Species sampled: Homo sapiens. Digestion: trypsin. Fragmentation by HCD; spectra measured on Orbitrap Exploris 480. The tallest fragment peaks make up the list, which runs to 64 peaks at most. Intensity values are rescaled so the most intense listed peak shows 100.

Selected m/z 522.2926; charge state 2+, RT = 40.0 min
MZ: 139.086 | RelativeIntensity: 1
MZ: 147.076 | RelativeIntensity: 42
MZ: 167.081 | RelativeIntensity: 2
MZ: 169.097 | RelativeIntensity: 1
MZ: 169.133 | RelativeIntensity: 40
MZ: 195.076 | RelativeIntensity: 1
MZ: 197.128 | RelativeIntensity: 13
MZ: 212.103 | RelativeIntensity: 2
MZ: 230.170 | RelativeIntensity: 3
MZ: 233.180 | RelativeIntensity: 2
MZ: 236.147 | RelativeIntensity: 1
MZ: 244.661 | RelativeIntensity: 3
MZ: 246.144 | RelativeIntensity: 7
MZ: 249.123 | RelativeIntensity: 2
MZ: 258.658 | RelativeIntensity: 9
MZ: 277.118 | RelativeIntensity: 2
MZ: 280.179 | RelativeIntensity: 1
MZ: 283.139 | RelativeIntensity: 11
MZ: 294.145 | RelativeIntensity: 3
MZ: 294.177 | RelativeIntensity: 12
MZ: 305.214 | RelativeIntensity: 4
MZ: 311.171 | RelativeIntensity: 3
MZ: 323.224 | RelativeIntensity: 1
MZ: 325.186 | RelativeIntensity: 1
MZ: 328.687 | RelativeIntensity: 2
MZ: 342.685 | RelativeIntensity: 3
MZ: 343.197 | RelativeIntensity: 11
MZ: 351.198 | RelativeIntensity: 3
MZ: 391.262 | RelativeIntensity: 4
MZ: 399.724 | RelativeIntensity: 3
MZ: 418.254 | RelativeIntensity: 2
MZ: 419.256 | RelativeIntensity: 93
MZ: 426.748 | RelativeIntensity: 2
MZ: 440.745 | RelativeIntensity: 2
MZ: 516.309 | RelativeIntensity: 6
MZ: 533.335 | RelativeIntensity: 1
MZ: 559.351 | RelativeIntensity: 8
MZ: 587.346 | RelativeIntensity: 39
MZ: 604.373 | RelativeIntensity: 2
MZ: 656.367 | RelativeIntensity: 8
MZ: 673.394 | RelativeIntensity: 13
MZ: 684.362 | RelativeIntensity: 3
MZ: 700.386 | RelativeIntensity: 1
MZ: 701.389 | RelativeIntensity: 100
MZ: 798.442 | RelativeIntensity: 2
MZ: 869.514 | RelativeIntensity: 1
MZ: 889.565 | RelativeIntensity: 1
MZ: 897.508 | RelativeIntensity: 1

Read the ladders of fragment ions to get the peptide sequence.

The 2+ precursor ion, m/z 522.2926, has neutral mass 1042.571 Da.

Reading the y ions from the C-terminus, with water plus a proton (19.018) as the start:
y1 147.076: +128.058 = Q
y2 246.144: +99.068 = V
y3 343.197: +97.053 = P
Mass difference, last y ion to MH+: 700.38 = a gap (residues unknown)

Beginning at a proton (1.007), read the b ions from the N-terminus:
b1 419.256: +418.249 = N with the terminal +304.21
b2 516.309: +97.053 = P
b3 587.346: +71.037 = A
b4 701.389: +114.043 = N
b5 798.442: +97.053 = P
b6 897.508: +99.066 = V
From the final b ion to the whole peptide (MH+ minus water): 128.06 = Q

The spectrum matches [TMTpro]-NPANPVQ, whose calculated mass is 1042.573 Da.

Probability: 0.99
Identified fragments: 701.389 = b(4), 419.256 = b(1), 147.076 = y(1), 169.133 = internal PV-CO, 587.346 = b(3), 197.128 = internal PV, 673.394 = a(4), 343.197 = y(3), 283.139 = internal PAN, 559.351 = a(3), 246.144 = y(2), 516.309 = b(2), 391.262 = a(1), 305.214 = whole tag, 684.362 = b(4)-NH3, 311.171 = internal NPV, 798.442 = b(5), 212.103 = internal NP, 897.508 = b(6), 869.514 = a(6), 325.186 = y(3)-H2O, 169.097 = internal PA